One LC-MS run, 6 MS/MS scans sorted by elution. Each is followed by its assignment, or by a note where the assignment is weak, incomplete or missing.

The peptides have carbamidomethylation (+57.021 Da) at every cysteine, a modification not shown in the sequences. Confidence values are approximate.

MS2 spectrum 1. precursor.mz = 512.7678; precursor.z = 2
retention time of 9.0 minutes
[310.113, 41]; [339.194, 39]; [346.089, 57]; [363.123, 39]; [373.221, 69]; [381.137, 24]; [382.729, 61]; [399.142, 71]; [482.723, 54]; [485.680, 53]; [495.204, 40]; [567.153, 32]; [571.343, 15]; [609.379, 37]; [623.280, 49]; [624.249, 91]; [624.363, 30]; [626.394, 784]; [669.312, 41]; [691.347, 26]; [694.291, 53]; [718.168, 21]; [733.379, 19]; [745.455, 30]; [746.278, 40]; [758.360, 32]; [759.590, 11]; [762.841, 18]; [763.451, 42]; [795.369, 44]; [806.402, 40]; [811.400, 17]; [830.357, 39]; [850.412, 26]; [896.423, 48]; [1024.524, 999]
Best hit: CTHPAGLIR
Reliability: good
Explained intensity: 64%; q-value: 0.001; Protein: Ribosomal protein S14 (PDIGIT_LOCUS14378, A0A9W4USC1); Peptide ends: one end was not made by the enzyme
Identified fragments: 1024.524 [precursor], 626.394 [y6], 624.249 [b6], 399.142 [b3], 763.451 [y7], 850.412 [b8]

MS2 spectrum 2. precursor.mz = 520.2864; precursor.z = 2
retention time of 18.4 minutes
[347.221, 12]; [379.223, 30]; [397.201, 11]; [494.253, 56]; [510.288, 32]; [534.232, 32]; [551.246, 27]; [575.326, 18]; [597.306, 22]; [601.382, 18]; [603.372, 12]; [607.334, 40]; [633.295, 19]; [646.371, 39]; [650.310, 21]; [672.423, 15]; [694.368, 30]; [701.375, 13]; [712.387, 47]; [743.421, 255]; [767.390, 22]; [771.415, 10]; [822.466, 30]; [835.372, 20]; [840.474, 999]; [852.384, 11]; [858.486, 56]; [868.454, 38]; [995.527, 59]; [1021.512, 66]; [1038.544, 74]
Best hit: AQPPALDISK
Reliability: tentative
Identified fragments: 840.474 [y8], 743.421 [y7], 646.371 [y6], 822.466 [y8-H2O]

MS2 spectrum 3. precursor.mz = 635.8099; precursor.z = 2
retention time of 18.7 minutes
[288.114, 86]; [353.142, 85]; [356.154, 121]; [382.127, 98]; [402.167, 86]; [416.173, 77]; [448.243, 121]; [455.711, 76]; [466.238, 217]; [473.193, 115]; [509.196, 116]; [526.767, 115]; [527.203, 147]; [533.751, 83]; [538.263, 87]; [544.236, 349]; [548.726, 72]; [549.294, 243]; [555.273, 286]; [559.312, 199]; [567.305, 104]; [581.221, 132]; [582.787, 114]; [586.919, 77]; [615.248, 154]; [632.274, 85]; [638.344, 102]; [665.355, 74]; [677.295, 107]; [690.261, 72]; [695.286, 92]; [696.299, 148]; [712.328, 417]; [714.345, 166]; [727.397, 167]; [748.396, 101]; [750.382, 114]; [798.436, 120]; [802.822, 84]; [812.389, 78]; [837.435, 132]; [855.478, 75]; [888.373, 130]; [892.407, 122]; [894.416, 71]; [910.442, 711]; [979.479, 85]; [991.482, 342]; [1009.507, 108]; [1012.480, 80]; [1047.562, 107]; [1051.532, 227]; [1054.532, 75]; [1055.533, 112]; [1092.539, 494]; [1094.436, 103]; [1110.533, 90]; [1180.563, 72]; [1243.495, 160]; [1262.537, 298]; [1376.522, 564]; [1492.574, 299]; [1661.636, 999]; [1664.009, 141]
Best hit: TNEAGAPAPTVTAA
Reliability: firm
Explained intensity: 35%; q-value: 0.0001; Protein: AMP-activated protein kinase glycogen-binding domain-containing protein (PDIGIT_LOCUS15635, A0A9W4USU9); Peptide ends: one end was not made by the enzyme
Identified fragments: 910.442 [b10], 1092.539 [b12-H2O], 712.328 [b8], 544.236 [b6], 991.482 [b11-H2O], 559.312 [y6], 727.397 [y8], 527.203 [b6-NH3], 837.435 [y10-H2O], 892.407 [b10-H2O], 798.436 [y9], 473.193 [b5], 1055.533 [y12], 1009.507 [b11], 695.286 [b8-NH3], 1110.533 [b12], 416.173 [b4]

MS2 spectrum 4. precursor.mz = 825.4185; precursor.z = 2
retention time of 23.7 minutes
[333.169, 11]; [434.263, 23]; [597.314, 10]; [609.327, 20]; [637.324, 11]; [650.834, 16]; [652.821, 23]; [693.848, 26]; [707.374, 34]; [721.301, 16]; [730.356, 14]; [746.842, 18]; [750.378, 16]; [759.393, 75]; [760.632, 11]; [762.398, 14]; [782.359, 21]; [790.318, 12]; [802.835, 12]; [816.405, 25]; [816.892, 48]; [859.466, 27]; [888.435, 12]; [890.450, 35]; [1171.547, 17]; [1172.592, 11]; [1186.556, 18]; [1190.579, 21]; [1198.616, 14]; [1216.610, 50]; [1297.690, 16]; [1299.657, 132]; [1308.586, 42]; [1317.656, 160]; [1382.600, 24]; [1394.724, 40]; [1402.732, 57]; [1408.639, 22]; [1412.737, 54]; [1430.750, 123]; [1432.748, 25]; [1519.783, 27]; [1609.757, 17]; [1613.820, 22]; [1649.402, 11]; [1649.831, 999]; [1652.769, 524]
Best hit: LKPEEYQGGTITISN
Reliability: firm
Explained intensity: 63%; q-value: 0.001; Protein: Acetyltransferase component of pyruvate dehydrogenase complex (PDIGIT_LOCUS283, A0A9W4U2Q0); Peptide ends: one end was not made by the enzyme
Identified fragments: 1649.831 [precursor], 1317.656 [b12], 1299.657 [b12-H2O], 1430.750 [b13], 759.393 [b14++], 1412.737 [b13-H2O], 1216.610 [b11], 816.892 [precursor-NH3++], 890.450 [y9], 707.374 [b13-NH3++], 816.405 [precursor-H2O++], 1408.639 [y13], 650.834 [b12-NH3++], 750.378 [b14-H2O++], 762.398 [y8], 1198.616 [b11-H2O], 888.435 [b7], 333.169 [y3], 597.314 [b5]

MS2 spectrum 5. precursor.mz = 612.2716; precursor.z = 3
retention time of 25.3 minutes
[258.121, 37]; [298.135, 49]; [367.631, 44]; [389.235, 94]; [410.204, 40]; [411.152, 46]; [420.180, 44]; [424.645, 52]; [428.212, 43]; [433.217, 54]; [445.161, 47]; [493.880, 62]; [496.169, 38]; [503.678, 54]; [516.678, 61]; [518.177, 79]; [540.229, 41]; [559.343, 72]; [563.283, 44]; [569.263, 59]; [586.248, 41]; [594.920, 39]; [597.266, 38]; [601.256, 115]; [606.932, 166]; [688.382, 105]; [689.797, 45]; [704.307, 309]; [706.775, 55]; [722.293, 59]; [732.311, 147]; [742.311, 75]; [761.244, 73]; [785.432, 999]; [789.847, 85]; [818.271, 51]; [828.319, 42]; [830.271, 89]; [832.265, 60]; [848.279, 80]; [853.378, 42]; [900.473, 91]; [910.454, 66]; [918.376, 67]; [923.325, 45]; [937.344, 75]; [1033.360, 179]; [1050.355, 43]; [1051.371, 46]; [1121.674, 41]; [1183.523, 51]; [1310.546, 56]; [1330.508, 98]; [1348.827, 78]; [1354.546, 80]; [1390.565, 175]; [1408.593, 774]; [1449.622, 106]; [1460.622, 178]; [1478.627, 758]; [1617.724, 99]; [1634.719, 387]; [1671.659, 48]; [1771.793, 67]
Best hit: EAGVAPEASANPEAVIEK + an iron(III) ion in place of three protons (+52.911 Da) (site open)
Reliability: good
Protein: AMP-activated protein kinase glycogen-binding domain-containing protein (PDIGIT_LOCUS15635, A0A9W4USU9)
Identified fragments: 785.432 [y7], 1478.627 [y14], 1634.719 [y16], 704.307 [y13++], 1033.360 [b11-NH3], 1460.622 [y14-H2O], 1390.565 [y13-NH3], 688.382 [y6], 1617.724 [y16-NH3], 389.235 [y3], 559.343 [y5], 1310.546 [y12], 1671.659 [b17-NH3], 428.212 [b5], 1050.355 [b11], 853.378 [y17++], 410.204 [b5-H2O]

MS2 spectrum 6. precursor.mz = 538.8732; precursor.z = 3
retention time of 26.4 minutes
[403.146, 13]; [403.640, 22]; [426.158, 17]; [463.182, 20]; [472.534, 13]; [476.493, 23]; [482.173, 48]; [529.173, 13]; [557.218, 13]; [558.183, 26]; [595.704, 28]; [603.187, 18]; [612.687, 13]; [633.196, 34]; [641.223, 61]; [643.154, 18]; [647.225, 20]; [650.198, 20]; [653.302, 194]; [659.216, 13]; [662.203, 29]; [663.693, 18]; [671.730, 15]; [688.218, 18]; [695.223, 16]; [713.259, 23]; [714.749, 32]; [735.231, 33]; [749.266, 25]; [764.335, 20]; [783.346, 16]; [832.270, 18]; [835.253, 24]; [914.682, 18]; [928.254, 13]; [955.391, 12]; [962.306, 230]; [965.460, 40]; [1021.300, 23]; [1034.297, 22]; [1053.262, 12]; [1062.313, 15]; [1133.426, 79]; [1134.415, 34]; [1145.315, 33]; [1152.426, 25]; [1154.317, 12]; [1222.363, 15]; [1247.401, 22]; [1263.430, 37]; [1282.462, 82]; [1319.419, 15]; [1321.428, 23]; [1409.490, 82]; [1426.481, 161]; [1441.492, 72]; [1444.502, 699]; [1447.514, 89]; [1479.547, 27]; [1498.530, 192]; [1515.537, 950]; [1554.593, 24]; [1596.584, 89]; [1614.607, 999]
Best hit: none found

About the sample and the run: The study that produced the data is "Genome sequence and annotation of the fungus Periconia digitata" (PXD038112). Source species: Periconia digitata. enzyme=trypsin. Data were collected on timsTOF Pro.